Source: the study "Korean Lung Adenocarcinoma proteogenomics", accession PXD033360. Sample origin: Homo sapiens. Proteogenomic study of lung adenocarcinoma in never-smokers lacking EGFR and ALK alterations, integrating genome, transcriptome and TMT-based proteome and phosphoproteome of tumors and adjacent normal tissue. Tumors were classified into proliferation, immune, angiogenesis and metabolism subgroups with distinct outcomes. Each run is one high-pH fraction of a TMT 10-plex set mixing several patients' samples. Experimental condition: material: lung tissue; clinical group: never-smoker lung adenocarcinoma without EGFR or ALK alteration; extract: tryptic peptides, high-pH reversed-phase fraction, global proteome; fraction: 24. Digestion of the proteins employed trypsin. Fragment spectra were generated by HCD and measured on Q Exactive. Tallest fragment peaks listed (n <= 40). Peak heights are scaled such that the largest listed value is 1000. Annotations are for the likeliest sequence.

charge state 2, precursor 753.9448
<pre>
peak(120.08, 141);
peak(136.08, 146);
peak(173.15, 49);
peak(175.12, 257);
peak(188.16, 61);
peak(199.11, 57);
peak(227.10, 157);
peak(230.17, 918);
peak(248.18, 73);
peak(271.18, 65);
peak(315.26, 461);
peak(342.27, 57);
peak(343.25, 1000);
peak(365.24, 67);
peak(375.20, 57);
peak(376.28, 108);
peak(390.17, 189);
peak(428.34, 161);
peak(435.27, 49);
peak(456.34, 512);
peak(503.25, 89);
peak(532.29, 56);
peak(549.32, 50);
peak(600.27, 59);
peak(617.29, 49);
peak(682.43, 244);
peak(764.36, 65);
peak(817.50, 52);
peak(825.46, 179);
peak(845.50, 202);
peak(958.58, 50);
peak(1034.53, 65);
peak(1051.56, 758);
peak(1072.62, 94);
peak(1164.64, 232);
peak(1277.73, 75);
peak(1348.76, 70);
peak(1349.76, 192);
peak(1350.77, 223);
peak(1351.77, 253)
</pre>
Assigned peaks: 175.12 y1 +R | 435.27 y3 +FI | 549.32 y4 +N | 825.46 y6 +YL | 1051.56 y8 +PE | 1164.64 y9 +I | 343.25 b1 +[TMT6plex]-L | 456.34 b2 +I | 682.43 b4 +PE | 845.50 b5 +Y | 958.58 b6 +L | 1072.62 b7 +N | 271.18 y2-NH3 | 532.29 y4-NH3 | 1034.53 y8-NH3 | 315.26 a1 | 428.34 a2 | 817.50 a5 | 199.11 int. PE-CO | 227.10 int. PE | 375.20 int. LNF | 390.17 int. PEY | 503.25 int. IPEY | 617.29 int. PEYLN | 764.36 int. PEYLNF | 120.08 imm. F | 136.08 imm. Y | 230.17 cleaved tag
Call: [TMT6plex]-LIPEYLNFIR 99%
Elemental formula: C70[13C]4H116N15[15N]O17
Monoisotopic mass: 1505.8809 Da
Precursor mass error: -3.9 ppm
Share of listed intensity explained: 83%
Cleavages seen: 7 of 9
Precursor neutral mass: 1505.875 Da